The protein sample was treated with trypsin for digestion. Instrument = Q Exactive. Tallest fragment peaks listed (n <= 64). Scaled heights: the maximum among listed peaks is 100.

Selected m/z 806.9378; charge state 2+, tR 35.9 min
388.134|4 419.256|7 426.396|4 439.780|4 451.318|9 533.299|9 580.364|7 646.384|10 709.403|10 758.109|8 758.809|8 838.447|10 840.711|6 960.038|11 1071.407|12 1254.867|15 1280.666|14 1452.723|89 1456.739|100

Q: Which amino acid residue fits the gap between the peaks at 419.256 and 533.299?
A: A gap of 114.043 fits asparagine (N), residue mass 114.043.

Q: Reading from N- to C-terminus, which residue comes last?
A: K, that is, lysine.

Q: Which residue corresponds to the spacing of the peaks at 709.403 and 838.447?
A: The observed gap, 129.044, agrees with the residue mass of glutamate (E), 129.043.

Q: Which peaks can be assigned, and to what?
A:
y3: 709.403
b3: 646.384
y4: 838.447
y1: 451.318
b2: 533.299
y2: 580.364
b1: 419.256

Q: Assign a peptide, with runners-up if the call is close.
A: (tmtpro)-NNIEEEEK(tmtpro) (99%)

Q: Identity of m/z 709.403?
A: Peak m/z 709.403 -> y3: the last 3 residues (EEK), charge 1+.